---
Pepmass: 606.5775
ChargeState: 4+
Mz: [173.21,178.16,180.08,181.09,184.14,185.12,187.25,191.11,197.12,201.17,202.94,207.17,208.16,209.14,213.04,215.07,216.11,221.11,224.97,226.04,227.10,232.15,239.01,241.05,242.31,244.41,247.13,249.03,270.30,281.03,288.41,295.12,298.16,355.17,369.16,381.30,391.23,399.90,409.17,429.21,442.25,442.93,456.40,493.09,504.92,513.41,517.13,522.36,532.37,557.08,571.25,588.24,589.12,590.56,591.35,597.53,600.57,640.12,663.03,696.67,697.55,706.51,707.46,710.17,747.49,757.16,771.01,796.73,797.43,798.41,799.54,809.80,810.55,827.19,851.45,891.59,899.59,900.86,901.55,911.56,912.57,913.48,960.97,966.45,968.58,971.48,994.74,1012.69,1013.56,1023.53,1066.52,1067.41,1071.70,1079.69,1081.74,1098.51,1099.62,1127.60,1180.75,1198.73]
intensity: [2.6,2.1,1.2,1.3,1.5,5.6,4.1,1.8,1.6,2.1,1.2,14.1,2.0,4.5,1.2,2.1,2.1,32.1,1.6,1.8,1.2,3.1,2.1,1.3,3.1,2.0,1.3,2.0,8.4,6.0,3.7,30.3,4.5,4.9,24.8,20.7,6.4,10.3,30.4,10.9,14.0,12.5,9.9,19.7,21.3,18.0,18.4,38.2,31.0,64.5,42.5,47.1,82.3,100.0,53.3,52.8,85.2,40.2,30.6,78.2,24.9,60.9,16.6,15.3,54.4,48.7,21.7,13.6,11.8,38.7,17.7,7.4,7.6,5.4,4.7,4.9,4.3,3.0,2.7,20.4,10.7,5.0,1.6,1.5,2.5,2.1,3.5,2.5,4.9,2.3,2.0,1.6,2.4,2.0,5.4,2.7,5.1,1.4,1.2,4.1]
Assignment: IALQDKEITSVLSNLHES[Formyl]NKR - moderate, 65% / IALQDKEITSVLS[Formyl]NLHESNKR - very low, 10% / IALQDKEITSVLSNLHESNK[Formyl]R - very low, 10%
Source protein: Transcription regulatory protein SNF12 (SNF12, P53628) | Location: 480-500
Peak annotations (best match): 209.14 (y3(2+)); 532.37 (y4); 557.08 (y9(2+)); 663.03 (y11(2+)); 442.25 (y11(3+)); 706.51 (y12(2+)); 747.49 (y19(3+)); 771.01 (y20(3+)); 185.12 (b2); 298.16 (b3); 1012.69 (b9); 1099.62 (b10); 1198.73 (b11); 270.30 (a3); 399.90 (b7(2+) or y6(2+)); 456.40 (b8(2+) or y7(2+)); 513.41 (y8(2+) or a5); 757.16 (y13(2+) or b14(2+)); 798.41 (y6 or b7); 911.56 (y7 or b8)

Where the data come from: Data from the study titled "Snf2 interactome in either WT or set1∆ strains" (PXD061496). The biological source of the sample is Saccharomyces cerevisiae. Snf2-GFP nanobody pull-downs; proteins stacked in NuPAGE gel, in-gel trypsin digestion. The sample: material: Snf2-GFP affinity purification; extract: GFP nanobody pull-down, in-gel trypsin digest. Cleaved with trypsin. Spectra from Orbitrap Fusion. Expect fragment mass errors of up to 0.5 m/z.